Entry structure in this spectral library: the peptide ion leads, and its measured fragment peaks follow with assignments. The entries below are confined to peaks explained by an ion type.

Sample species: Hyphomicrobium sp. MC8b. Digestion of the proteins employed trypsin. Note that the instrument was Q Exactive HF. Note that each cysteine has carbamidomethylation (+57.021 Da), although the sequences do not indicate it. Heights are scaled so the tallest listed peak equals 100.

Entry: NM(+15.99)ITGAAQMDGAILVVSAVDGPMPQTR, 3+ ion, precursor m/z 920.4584
262.085	17	b2
375.168	8	b3
484.251	12	y4-NH3
501.276	24	y4
604.275	7	b6
729.369	20	y6
786.393	100	y7
803.362	9	b8
901.419	27	y8
1000.486	19	y9
1071.528	12	y10
1158.556	26	y11
1177.489	24	b12
1257.631	20	y12
1356.692	10	y13
Probability: 0.99

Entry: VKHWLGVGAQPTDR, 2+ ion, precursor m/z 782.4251
110.072	48	Imm-H
175.119	50	y1
273.118	6	y2-NH3
296.152	28	internal-HW-CO
324.144	39	internal-HW
347.220	19	b3-H2O
365.231	7	b3
471.220	6	y4-NH3
488.247	16	y4
551.305	6	b4
668.842	7	y12++
669.343	8	y12++ 13C
744.366	33	y7
843.424	7	y8
900.453	78	y9
1013.539	100	y10
1199.616	72	y11
Probability: 0.99